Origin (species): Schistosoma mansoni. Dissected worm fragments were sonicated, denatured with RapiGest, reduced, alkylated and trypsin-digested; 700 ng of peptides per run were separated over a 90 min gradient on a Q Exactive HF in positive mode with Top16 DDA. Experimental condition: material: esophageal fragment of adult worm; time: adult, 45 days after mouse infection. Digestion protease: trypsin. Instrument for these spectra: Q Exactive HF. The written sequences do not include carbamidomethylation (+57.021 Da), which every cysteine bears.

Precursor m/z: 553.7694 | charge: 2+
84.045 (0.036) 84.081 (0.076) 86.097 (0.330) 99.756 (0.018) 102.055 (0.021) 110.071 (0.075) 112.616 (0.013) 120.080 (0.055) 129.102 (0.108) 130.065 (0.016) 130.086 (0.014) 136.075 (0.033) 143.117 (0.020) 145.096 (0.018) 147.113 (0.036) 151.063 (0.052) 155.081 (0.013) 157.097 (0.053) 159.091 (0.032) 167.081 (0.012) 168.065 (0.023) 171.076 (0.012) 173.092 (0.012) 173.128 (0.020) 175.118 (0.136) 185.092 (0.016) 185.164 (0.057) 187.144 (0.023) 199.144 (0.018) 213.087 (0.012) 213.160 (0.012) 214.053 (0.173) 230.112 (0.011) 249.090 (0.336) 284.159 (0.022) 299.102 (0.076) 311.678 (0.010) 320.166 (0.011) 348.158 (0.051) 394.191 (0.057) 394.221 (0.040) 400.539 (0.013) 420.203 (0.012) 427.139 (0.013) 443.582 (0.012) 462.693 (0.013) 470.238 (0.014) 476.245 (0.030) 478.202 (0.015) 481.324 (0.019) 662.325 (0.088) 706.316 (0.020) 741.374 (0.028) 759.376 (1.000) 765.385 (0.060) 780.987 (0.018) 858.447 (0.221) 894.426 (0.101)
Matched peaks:
- 175.118: y1 +R
- 476.245: y4 +SVD
- 662.325: y5 +W
- 759.376: y6 +P
- 858.447: y7 +V
- 249.090: b2 +TM[Oxidation]
- 348.158: b3 +V
- 230.112: y4-NH3²⁺
- 741.374: y6-H2O
- 185.092: b2-CH4SO
- 284.159: b3-CH4SO
- 320.166: a3
- 470.238: VPWS internal
- 159.091: immonium W
Hits:
#1 TM[Oxidation]VPWSVDR | 99%
Mods: oxidation on M2 | Error: +1.5 ppm | Order not fixed by the main ion series: T1-M2, S6-D8